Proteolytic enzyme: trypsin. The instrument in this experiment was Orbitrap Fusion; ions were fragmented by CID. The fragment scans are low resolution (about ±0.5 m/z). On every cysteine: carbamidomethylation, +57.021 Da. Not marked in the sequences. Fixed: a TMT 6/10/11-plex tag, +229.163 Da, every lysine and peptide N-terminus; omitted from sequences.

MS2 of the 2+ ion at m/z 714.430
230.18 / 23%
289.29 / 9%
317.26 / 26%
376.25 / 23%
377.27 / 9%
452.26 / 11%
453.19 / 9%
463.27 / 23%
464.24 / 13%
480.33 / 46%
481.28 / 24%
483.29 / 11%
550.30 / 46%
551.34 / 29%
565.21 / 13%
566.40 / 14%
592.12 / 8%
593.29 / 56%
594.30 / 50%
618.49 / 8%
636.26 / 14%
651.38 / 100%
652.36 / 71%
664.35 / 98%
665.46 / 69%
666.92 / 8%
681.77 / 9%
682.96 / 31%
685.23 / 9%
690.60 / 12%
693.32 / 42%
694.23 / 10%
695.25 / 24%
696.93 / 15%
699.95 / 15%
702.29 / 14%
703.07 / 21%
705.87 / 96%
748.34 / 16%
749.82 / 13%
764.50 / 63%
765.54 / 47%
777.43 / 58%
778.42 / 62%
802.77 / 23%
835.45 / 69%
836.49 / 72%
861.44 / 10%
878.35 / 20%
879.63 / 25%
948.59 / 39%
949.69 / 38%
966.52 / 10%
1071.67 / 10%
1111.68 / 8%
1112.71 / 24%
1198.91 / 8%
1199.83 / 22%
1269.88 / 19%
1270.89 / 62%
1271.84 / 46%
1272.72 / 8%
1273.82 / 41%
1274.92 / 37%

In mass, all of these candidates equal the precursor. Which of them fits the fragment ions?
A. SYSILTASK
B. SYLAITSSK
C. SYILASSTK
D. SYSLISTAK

Best fit: B

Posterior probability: 0.99
Peak labels: 289.29 a1, 317.26 b1, 376.25 y1, 452.26 a2, 463.27 y2, 480.33 b2, 550.30 y3, 565.21 a3, 593.29 b3, 651.38 y4, 664.35 b4, 705.87 p-H2O²⁺, 764.50 y5, 777.43 b5, 835.45 y6, 878.35 b6, 948.59 y7, 1111.68 y8